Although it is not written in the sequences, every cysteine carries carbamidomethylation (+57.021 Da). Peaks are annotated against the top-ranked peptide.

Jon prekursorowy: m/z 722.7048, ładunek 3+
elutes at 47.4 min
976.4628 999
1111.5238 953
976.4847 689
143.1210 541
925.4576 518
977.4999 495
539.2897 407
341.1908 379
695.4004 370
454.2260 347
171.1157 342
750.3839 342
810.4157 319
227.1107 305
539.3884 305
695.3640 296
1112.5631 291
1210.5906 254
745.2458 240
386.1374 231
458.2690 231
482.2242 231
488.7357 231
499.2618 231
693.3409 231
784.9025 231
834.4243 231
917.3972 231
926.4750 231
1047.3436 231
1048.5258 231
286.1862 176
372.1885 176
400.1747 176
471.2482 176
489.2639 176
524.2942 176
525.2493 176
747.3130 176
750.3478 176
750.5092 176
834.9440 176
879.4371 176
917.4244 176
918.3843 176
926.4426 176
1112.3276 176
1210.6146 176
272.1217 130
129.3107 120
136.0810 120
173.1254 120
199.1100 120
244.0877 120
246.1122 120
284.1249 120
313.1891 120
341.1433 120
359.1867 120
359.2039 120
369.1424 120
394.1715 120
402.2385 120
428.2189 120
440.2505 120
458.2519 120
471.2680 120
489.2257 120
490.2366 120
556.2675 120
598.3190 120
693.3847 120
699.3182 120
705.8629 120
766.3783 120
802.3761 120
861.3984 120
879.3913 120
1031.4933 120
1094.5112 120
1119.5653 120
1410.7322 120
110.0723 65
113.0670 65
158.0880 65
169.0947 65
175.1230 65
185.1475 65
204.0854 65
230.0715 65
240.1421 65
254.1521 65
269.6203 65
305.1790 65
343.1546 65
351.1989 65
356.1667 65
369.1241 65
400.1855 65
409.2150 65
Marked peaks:
y1: 175.1230
y3: 402.2385
y4: 539.2897
y6: 695.4004
y7: 810.4157
y8: 925.4576
y9: 1111.5238
y9++: 556.2675
y10: 1210.5906
y12: 1410.7322
y12++: 705.8629
y14++: 784.9025
y15++: 834.4243
b3: 272.1217
b5: 499.2618
b6: 598.3190
y1-NH3: 158.0880
y8-H2O++: 454.2260
y9-NH3: 1094.5112
b4-NH3: 369.1424
b5-NH3: 482.2242
internal-SAS: 246.1122
internal-SASL: 359.1867
internal-GDNI: 400.1855
imm(H): 110.0723
y8 M+1: 926.4750
Suggested sequence: VGDNIVSASLVWDDGVHQVR (0.99)
Molecular formula: C94H148N28O31
Theoretical neutral mass: 2165.0865 Da
Observed mass: 2165.093 Da

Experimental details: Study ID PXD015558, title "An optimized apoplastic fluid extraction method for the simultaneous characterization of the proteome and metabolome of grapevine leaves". The sample analysed here came from Vitis vinifera. Recorded for this sample: material: leaf apoplastic fluid; extract: apoplastic proteins, methanol/ammonium acetate precipitated, in-gel trypsin digest. Digestion enzyme: trypsin. Analysis was carried out on TripleTOF 6600.